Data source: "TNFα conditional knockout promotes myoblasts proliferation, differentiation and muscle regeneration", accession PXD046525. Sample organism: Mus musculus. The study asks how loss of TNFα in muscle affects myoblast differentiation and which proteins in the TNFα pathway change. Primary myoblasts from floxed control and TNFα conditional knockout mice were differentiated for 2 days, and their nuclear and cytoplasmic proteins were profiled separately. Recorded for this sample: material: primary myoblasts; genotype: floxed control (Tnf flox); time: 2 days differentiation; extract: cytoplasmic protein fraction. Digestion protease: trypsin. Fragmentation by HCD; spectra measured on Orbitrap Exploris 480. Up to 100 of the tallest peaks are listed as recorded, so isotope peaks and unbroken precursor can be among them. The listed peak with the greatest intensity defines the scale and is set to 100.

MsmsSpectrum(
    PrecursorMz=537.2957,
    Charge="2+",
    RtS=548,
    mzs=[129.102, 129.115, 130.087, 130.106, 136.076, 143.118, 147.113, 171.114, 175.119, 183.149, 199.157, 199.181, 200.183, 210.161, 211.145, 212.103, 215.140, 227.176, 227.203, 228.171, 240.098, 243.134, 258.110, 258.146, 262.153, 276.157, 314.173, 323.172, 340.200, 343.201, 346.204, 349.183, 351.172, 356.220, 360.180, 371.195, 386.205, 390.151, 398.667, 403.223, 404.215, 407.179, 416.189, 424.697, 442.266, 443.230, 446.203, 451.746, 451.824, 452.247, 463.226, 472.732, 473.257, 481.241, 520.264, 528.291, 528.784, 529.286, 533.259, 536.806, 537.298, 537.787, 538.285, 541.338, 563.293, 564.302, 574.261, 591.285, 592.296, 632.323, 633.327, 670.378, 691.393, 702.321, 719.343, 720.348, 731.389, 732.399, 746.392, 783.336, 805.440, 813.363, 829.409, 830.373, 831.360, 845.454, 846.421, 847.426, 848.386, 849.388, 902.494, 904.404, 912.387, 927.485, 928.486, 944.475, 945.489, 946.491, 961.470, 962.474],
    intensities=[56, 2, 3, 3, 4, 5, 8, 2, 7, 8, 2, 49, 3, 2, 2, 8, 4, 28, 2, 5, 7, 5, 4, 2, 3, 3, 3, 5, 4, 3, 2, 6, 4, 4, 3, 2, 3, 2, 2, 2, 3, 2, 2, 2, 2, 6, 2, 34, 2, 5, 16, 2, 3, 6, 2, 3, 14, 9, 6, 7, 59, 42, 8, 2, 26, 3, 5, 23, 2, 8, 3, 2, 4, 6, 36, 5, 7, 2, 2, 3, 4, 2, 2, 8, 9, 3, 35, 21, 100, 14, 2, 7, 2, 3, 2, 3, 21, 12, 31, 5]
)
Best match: KVN(deam)VVEQEK
How sure: very high
Elemental formula: C46H80N12O17
Monoisotopic mass: 1072.5764 Da
Error: +0.4 ppm
Share of listed intensity explained: 33%
Backbone bonds with an ion: 8 of 8
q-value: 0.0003
What each peak is: 129.102 (y1-H2O) | 130.087 (y1-NH3) | 130.106 (y1-H2O iso1) | 147.113 (y1) | 210.161 (b2-H2O) | 211.145 (b2-NH3) | 228.171 (b2) | 258.146 (y2-H2O) | 276.157 (y2) | 343.201 (b3) | 386.205 (y3-H2O) | 404.215 (y3) | 442.266 (b4) | 473.257 (y8^2+) | 528.291 (precursor-H2O^2+) | 528.784 (precursor-NH3^2+) | 529.286 (precursor-NH3^2+ iso1) | 533.259 (y4) | 537.298 (precursor^2+) | 541.338 (b5) | 632.323 (y5) | 633.327 (y5 iso1) | 670.378 (b6) | 731.389 (y6) | 732.399 (y6 iso1) | 829.409 (y7-NH3) | 846.421 (y7) | 847.426 (y7 iso1) | 927.485 (b8) | 928.486 (b8 iso1) | 945.489 (y8) | 946.491 (y8 iso1)